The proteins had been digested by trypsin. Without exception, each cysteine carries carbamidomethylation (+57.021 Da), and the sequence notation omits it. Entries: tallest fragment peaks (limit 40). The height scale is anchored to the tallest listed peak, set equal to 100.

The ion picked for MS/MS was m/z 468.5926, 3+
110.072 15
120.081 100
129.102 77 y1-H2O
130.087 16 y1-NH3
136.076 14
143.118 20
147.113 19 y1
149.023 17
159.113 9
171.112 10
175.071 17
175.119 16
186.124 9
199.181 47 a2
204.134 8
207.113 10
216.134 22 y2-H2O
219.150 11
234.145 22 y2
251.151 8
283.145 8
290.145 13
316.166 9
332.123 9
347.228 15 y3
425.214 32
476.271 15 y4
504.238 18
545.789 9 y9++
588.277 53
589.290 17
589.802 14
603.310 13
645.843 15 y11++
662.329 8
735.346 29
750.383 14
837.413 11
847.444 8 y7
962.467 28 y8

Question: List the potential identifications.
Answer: LLSKDEEIELSK - secure, 99%

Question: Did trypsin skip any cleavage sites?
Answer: 1, after K4.

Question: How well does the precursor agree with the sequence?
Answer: Using the theoretical m/z of 468.5925, one obtains an error of +0.3 ppm.

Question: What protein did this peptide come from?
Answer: RNA polymerase sigma factor RpoD (rpoD, P55993, Helicobacter pylori), residues 172 to 183.